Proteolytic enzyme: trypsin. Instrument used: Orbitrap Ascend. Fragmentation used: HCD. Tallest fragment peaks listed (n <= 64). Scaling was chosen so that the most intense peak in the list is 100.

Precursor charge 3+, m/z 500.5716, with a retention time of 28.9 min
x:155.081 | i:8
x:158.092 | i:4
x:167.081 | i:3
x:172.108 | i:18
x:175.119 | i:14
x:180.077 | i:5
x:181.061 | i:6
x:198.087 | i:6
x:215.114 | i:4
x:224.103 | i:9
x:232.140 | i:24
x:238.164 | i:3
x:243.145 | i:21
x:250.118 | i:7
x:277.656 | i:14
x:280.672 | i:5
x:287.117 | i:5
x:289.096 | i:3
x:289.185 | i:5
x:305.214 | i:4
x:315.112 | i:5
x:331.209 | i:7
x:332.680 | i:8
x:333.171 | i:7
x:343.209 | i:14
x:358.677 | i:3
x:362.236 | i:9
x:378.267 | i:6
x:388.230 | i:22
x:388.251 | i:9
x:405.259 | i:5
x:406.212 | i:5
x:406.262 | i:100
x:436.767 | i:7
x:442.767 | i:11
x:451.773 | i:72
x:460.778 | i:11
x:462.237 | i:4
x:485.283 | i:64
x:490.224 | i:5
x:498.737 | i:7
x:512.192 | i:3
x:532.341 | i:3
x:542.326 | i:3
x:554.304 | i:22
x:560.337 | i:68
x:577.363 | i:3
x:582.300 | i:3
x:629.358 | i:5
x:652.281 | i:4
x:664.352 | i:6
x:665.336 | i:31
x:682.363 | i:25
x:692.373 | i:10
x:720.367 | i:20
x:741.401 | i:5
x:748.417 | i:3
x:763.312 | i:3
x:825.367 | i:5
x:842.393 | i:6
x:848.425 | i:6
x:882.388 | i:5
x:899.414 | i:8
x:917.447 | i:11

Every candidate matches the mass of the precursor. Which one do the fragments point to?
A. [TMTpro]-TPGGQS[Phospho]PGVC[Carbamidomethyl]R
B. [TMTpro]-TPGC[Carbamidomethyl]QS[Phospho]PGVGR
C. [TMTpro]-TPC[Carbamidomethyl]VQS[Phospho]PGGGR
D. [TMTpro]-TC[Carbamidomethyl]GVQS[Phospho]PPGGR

B fits best. Matched ions (b and y): 3 for A, 11 for B, 3 for C and 3 for D.

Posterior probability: 0.99
Labelled peaks:
mz,ion
406.262,b1
560.337,b3
485.283,y5
682.363,y7-H3PO4
232.140,y2
388.230,y4
554.304,y6-H3PO4
243.145,y5(2+)
720.367,b4
175.119,y1
277.656,y6-H3PO4(2+)
917.447,b6-H3PO4
692.373,a4
899.414,y9-H3PO4
155.081,int(PG)
331.209,y3
498.737,y10-H3PO4(2+)
378.267,a1
848.425,b5
842.393,y8-H3PO4
315.112,int(PGC[Carbamidomethyl])
305.214,cleaved tag
652.281,y6
158.092,y1-NH3
215.114,y2-NH3
289.096,int(C[Carbamidomethyl]Q)
532.341,a3
542.326,b3-H2O
763.312,y7-NH3